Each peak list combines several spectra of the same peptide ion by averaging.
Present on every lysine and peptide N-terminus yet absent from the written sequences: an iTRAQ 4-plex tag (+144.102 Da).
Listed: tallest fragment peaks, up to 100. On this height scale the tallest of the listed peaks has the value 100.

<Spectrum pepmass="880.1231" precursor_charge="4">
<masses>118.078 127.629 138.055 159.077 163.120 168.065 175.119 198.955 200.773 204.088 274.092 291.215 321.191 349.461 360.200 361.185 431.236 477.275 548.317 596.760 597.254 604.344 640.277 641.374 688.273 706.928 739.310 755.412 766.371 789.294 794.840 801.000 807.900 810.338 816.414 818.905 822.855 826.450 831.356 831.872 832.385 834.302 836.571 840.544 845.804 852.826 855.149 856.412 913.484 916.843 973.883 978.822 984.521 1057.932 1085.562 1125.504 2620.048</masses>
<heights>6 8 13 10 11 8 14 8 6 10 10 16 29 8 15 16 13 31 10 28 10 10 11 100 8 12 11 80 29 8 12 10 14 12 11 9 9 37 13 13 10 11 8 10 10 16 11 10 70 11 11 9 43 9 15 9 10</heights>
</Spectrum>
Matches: {"TDESTRNDESS[+79.9663]EQENNGEDATASANPLAGQR": "80%", "TDESTRNDES[+79.9663]SEQENNGEDATASANPLAGQR": "15%"}
Same sequence; the site is what is uncertain.
Source protein: E3 ubiquitin-protein ligase PDZRN3 (Pdzrn3, Q69ZS0)
Taxon: Mus musculus
Fragment matches for the first candidate: 175.119 [y1]; 360.200 [y3]; 431.236 [y4]; 641.374 [y6]; 321.191 [y6++]; 755.412 [y7]; 826.450 [y8]; 913.484 [y9]; 984.521 [y10]; 1085.562 [y11]; 361.185 [b2]; 596.760 [b9++]; 640.277 [b10++]; 916.843 [b14++]; 973.883 [b15++]; 739.310 [b12-H3PO4++]; 159.077 [internal AS]; 597.254 [b9++ M+1]

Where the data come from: The specimen is from Mus musculus. Peptide fragmentation: HCD.